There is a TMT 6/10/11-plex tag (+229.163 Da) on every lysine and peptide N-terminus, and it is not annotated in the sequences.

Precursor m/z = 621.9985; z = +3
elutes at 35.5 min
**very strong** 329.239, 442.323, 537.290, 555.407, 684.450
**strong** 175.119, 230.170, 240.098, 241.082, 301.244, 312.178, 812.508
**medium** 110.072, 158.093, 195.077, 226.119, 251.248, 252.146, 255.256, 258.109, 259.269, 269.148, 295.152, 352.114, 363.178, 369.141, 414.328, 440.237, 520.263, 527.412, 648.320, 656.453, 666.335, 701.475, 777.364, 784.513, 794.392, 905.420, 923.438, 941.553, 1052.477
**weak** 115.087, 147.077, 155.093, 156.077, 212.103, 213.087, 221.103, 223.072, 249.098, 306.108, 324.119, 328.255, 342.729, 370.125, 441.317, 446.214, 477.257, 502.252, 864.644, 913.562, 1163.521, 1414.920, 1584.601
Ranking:
#1 VLLEQQ[+0.9840]EQEPQHR 99%
Molecular formula: C77[13C]4H131N22[15N]O27
Monoisotopic mass: 1862.9689 Da
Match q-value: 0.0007
Peak identities:
- immonium H, 110.072
- y1-NH3+, 158.093
- y1+, 175.119
- int(PQ), 226.119
- whole tag, 230.170
- int(EQ-H2O), 240.098
- int(EQ), 258.109
- y4++, 269.148
- y2-NH3+, 295.152
- a1+, 301.244
- y2+, 312.178
- b1+, 329.239
- int(PQH), 363.178
- a2+, 414.328
- y3+, 440.237
- b2+, 442.323
- y4-NH3+, 520.263
- a3+, 527.412
- y4+, 537.290
- b3+, 555.407
- y5-H2O+, 648.320
- a4+, 656.453
- y5+, 666.335
- b4+, 684.450
- y6-NH3+, 777.364
- a5+, 784.513
- y6+, 794.392
- b5+, 812.508
- y7-H2O+, 905.420
- a6+, 913.562
- y7+, 923.438
- b6+, 941.553
- y8+, 1052.477

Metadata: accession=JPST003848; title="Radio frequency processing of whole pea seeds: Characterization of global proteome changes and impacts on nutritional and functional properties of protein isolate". The sample comes from Lathyrus oleraceus subsp. oleraceus. The sample: material: seed protein isolate. Digestion was done with trypsin. Acquisition instrument: Q Exactive.